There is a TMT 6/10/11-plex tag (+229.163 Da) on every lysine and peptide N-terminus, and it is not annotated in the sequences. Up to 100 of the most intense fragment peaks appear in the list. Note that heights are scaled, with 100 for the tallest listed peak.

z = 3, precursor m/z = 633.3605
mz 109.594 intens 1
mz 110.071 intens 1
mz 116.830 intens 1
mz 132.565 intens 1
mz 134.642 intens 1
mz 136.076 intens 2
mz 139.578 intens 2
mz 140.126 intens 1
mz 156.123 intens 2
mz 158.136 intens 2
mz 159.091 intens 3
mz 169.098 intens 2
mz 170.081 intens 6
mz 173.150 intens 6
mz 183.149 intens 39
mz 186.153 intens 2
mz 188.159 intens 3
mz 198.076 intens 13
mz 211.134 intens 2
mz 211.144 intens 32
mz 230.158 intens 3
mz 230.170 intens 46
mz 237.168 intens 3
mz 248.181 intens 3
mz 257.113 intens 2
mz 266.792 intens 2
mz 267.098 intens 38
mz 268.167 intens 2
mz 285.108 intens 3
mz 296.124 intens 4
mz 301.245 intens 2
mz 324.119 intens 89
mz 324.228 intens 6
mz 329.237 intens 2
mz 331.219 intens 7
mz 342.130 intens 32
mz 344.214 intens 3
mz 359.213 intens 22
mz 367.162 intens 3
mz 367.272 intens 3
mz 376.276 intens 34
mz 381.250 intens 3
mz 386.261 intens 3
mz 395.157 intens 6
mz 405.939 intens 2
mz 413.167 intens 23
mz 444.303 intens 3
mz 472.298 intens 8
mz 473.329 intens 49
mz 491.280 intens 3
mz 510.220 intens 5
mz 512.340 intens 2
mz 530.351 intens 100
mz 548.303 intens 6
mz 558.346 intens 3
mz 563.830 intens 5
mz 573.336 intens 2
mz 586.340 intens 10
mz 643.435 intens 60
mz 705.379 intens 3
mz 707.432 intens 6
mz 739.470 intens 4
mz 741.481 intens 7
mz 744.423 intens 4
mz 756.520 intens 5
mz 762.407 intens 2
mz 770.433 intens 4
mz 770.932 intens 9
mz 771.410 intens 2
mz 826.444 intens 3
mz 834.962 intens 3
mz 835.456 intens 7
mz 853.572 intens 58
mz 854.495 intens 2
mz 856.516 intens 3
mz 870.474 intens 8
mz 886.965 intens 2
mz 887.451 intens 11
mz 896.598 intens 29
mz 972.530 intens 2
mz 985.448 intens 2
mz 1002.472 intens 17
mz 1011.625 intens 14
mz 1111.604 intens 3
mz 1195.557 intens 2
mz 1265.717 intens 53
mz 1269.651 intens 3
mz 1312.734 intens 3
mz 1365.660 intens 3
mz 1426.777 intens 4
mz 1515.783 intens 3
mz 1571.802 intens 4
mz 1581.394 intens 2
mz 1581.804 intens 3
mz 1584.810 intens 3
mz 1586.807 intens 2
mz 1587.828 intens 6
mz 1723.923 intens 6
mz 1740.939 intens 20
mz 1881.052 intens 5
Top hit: ELNWDDYKK
Match confidence: very strong
Other possibilities: none found
PTMs: only the fixed ones; Molecular formula: C79[13C]12H139N16[15N]3O24; Calculated monoisotopic mass: 1897.0554 Da; Mass error: +2.2 ppm; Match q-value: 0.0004; Source protein: Glycerol-3-phosphate dehydrogenase, mitochondrial (GPD2, A0A8C0YXP4); Position in protein: 1923-1931
Peak identities: y1 +K = 376.276 | y2++ +K = 367.272 | y3 +Y = 896.598 | y4 +D = 1011.625 | y5++ +D = 563.830 | y6 +W = 1312.734 | y7 +N = 1426.777 | y8++ +L = 770.433 | b1 +E = 359.213 | b2 +L = 472.298 | b3 +N = 586.340 | b5 +WD = 887.451 | b6 +D = 1002.472 | y7-NH3++ = 705.379 | b6-NH3 = 985.448 | a1 = 331.219 | a2 = 444.303 | a3 = 558.346 | immonium Y = 136.076 | immonium W = 159.091 | tag ion = 230.170

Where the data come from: Species sampled: Canis lupus familiaris. Enzyme: trypsin. Which instrument? Orbitrap Fusion Lumos.